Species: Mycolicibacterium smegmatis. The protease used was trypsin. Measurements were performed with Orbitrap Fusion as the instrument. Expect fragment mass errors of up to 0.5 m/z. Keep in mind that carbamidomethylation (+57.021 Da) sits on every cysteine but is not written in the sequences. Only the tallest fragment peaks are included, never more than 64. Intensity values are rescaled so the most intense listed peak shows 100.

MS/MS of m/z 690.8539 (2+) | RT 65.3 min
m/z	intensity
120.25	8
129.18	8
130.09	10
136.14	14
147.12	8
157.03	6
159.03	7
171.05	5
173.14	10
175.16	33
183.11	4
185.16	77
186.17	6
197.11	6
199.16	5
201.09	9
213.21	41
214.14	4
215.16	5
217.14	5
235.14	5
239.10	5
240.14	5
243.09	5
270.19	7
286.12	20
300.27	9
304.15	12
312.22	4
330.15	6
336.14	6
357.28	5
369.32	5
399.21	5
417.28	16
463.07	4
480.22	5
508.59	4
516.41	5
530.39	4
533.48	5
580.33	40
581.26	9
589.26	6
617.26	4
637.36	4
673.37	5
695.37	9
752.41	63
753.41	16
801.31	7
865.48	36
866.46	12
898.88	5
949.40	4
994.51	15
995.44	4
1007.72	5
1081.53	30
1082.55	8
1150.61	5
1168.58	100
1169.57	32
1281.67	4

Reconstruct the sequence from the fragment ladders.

The precursor m/z of 690.8539 at charge 2+ translates to a neutral mass of 1379.693 Da.

y series, read from the C-terminus, beginning at water plus a proton (19.018):
y1 175.16: +156.14 = R
y2 304.15: +128.99 = E
y3 417.28: +113.13 = L/I
y4 580.33: +163.05 = Y
y5 695.37: +115.04 = D
y6 752.41: +57.04 = G
y7 865.48: +113.07 = L/I
y8 994.51: +129.03 = E
y9 1081.53: +87.02 = S
y10 1168.58: +87.05 = S
y11 1281.67: +113.09 = L/I
Remaining mass between the last y ion and MH+: 99.03 = V

b-ion series, N-terminus onward, starting at 1.007 (a proton):
b2 213.21: +212.20 = perhaps D + P, or L/I + V (order unknown)
b3 300.27: +87.06 = S
b5 516.41: +216.14 = perhaps D + T, or E + S (order unknown)
b(n) 801.31: +284.90 = perhaps E + R, or V + W (order unknown)

Calculated mass 1379.693 Da; matched peptide VLSSELGDYIER. These steps cannot tell L from I.

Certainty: 99%
Identified fragments:
136.14,imm Y
175.16,y1
185.16,a2
213.21,b2
286.12,y2-18
300.27,b3
304.15,y2
369.32,b4-18
399.21,y3-18
417.28,y3
516.41,b5
580.33,y4
581.26,y4 isotope
695.37,y5
752.41,y6
753.41,y6 isotope
801.31,b8
865.48,y7
866.46,y7 isotope
994.51,y8
995.44,y8 isotope
1081.53,y9
1082.55,y9 isotope
1150.61,y10-18
1168.58,y10
1169.57,y10 isotope
1281.67,y11